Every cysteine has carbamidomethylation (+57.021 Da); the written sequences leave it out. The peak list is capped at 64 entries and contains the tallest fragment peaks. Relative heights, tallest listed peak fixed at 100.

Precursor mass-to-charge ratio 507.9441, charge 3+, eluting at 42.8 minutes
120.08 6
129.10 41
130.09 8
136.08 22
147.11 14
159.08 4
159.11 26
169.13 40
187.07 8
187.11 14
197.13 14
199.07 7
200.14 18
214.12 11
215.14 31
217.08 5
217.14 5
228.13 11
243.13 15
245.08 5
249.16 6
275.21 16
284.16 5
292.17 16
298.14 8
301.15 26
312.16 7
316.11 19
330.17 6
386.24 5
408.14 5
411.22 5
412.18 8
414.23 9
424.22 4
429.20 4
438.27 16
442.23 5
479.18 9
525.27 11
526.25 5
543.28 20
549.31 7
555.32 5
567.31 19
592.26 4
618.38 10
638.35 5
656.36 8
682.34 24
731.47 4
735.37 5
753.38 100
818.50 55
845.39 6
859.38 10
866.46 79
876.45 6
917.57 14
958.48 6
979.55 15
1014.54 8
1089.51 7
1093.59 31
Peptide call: IESVNIIADEYKK
Confidence in the match: high, 99%
PTMs: none
Calculated monoisotopic mass: 1520.8086 Da
Mass error: +1.2 ppm
Share of listed intensity explained: 75%
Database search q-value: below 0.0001
Protein match: IrrE N-terminal-like domain-containing protein (TPHV1_30112, A0A0B7GXA6)
Residues: 20-32
Order taken from the database: I1-E2
What each peak is: 753.38 -> y6, 866.46 -> y7, 129.10 -> y1-H2O, 1093.59 -> y9, 215.14 -> a2, 301.15 -> internal SVN, 159.11 -> internal SV-CO, 682.34 -> y5, 136.08 -> immonium Y, 543.28 -> b5, 316.11 -> internal ADE, 567.31 -> y4, 200.14 -> internal NI-CO, 292.17 -> internal YK, 438.27 -> y3, 275.21 -> y2, 243.13 -> b2, 979.55 -> y8, 187.11 -> internal SV, 147.11 -> y1, 214.12 -> internal VN, 228.13 -> internal NI, 525.27 -> b5-H2O, 414.23 -> internal SVNI, 479.18 -> internal ADEY, 130.09 -> y1-NH3, 187.07 -> internal AD, 656.36 -> b6, 312.16 -> b3-H2O, 549.31 -> y4-H2O, 199.07 -> internal ES-H2O, 330.17 -> b3, 735.37 -> y6-H2O, 245.08 -> internal DE, 284.16 -> y4++, 526.25 -> b5-NH3, 408.14 -> internal DEY, 638.35 -> b6-H2O, 411.22 -> b4-H2O, 217.08 -> internal ES, 429.20 -> internal IADE, 159.08 -> internal AD-CO

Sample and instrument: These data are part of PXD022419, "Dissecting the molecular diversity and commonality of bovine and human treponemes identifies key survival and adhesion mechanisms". Experimental condition: organism: Treponema phagedenis; material: cell pellet. The protease here was trypsin. MS instrument: Q Exactive.